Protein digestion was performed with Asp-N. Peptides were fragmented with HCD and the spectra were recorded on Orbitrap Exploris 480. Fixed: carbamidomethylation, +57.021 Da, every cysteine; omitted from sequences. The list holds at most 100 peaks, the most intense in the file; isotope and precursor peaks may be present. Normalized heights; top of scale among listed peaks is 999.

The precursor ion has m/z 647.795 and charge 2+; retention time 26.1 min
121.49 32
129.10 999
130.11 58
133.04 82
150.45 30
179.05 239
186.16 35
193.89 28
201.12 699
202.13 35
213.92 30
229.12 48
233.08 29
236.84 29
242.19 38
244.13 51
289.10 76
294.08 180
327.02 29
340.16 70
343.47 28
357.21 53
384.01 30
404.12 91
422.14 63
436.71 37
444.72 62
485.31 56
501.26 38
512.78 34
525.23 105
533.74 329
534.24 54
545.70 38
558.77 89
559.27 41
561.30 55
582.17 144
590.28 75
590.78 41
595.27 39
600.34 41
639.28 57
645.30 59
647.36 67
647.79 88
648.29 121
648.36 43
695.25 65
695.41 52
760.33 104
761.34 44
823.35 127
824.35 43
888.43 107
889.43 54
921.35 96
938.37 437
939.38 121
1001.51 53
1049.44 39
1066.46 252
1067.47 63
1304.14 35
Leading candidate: DIKN(+0.98)KICQDC (prob. 0.99)
Mods: deamidation on N4
Monoisotopic mass: 1293.5693 Da
Explained intensity: 66%
Bond coverage: 9 of 9
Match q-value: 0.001
Neutral mass: 1293.575 Da
Stretches of unproven order: none
Peak annotations:
a2: 201.12
y7: 938.37
y8^2+: 533.74
y8: 1066.46
y1: 179.05
y2: 294.08
y4: 582.17
y6: 823.35
prec^2+ isotope: 648.29
y7 isotope: 939.38
y8-NH3^2+: 525.23
y7-NH3: 921.35
y3-H2O: 404.12
b9^2+: 558.77
prec^2+: 647.79
C(cam) immonium: 133.04
CQ internal: 289.10
y9^2+: 590.28
y5: 695.25
y8 isotope: 1067.47
y3: 422.14
prec-NH3^2+: 639.28
IKN(+0.98)K internal: 485.31
y8^2+ isotope: 534.24
b8: 1001.51
b3: 357.21
b6-H2O: 695.41
KN(+0.98) internal: 244.13
b2: 229.12
y6 isotope: 824.35
y9^2+ isotope: 590.78
b9^2+ isotope: 559.27
b5: 600.34
y8-NH3: 1049.44
b8^2+: 501.26
IK internal: 242.19
a2 isotope: 202.13